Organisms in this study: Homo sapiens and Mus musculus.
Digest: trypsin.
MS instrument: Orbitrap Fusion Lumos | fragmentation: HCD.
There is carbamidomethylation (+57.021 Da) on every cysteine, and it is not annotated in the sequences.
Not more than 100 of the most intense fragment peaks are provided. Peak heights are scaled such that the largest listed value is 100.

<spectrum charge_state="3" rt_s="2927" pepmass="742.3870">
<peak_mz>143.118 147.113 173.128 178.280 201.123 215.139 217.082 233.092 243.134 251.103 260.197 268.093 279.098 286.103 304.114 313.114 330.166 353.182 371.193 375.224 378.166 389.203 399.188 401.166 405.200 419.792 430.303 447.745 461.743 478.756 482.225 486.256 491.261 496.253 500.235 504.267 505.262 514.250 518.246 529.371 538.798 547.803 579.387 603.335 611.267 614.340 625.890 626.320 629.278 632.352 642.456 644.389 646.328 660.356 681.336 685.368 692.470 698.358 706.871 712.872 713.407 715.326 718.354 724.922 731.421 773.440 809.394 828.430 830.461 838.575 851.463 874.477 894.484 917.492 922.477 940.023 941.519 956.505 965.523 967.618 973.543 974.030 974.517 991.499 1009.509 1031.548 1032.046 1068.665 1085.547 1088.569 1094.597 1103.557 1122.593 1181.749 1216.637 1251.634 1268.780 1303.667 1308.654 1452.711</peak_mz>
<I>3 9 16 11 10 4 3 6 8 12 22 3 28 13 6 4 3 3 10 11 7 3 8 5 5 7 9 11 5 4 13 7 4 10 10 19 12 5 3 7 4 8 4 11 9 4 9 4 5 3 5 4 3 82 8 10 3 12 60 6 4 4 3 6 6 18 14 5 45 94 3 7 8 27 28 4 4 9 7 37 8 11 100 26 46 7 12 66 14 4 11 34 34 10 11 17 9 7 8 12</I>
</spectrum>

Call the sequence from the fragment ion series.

The precursor is at m/z 742.3870, its charge is 3+, and its neutral mass is 2224.139 Da.

y series, C-terminal residue first, counted from water plus a proton (19.018):
y1 147.113: +128.095 = K
y2 260.197: +113.084 = L/I
y3 375.224: +115.027 = D
y4 504.267: +129.043 = E
y5 603.335: +99.068 = V
y6 660.356: +57.021 = G
y7 773.440: +113.084 = L/I
y8 830.461: +57.021 = G
y9 917.492: +87.031 = S
y10 974.517: +57.025 = G
y11 1103.557: +129.040 = E
y12 1216.637: +113.080 = L/I
y13 1303.667: +87.030 = S
Delta (MH+ - last y): 921.48 = an open gap

b series, read from the N-terminus, beginning at a proton (1.007):
b2 279.098: +278.091 = a gap that could be D + Y, or F + M, or M + M(+15.99)
b3 378.166: +99.068 = V
b5 681.336: +303.170 = a gap that could be F + R
b6 809.394: +128.058 = Q
b7 922.477: +113.083 = L/I
b8 1009.509: +87.032 = S
b9 1122.593: +113.084 = L/I
b10 1251.634: +129.041 = E
b11 1308.654: +57.020 = G
b13 1452.711: +144.057 = a gap that could be G + S

Together the steps give <gap 278.091>V<gap 303.170>QLSLEGSGLGVEDLK, with each open stretch written as its mass. Mass does not tell L from I, so L stands for either.

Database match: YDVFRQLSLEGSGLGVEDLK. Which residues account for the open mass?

YD accounts for the 278.091 gap (calc. 278.090).
FR accounts for the 303.170 gap (calc. 303.170).
Calculated mass 2224.138 Da; observed 2224.139 Da.

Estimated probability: 99%
Peaks accounted for:
* 147.113 = y1
* 173.128 = internal-LS-CO
* 201.123 = internal-LS
* 215.139 = internal-LE-CO
* 243.134 = internal-LE
* 251.103 = a2
* 260.197 = y2
* 279.098 = b2
* 330.166 = internal-SLE
* 375.224 = y3
* 378.166 = b3
* 401.166 = internal-GVED
* 405.200 = b6++
* 461.743 = b7++
* 478.756 = y10-H2O++
* 486.256 = y4-H2O
* 496.253 = b8-H2O++
* 504.267 = y4
* 505.262 = b8++
* 603.335 = y5
* 626.320 = b10++
* 660.356 = y6
* 681.336 = b5
* 773.440 = y7
* 809.394 = b6
* 830.461 = y8
* 894.484 = a7
* 917.492 = y9
* 922.477 = b7
* 956.505 = y10-H2O
* 965.523 = y18-NH3++
* 974.030 = y18++
* 974.517 = y10
* 991.499 = b8-H2O
* 1009.509 = b8
* 1031.548 = y19++
* 1032.046 = y19++ M+1
* 1085.547 = y11-H2O
* 1094.597 = a9
* 1103.557 = y11
* 1122.593 = b9
* 1216.637 = y12
* 1251.634 = b10
* 1303.667 = y13
* 1308.654 = b11
* 1452.711 = b13
Another precursor seems to contribute: ESSLTEPVIVGLLK, 2+, precursor 742.93. Ions: b2 217.082, b3 304.114, y4 430.303, b5 518.246, y5 529.371, y6 642.456, y8 838.575, y9 967.618, y10 1068.665, y11 1181.749, y12 1268.780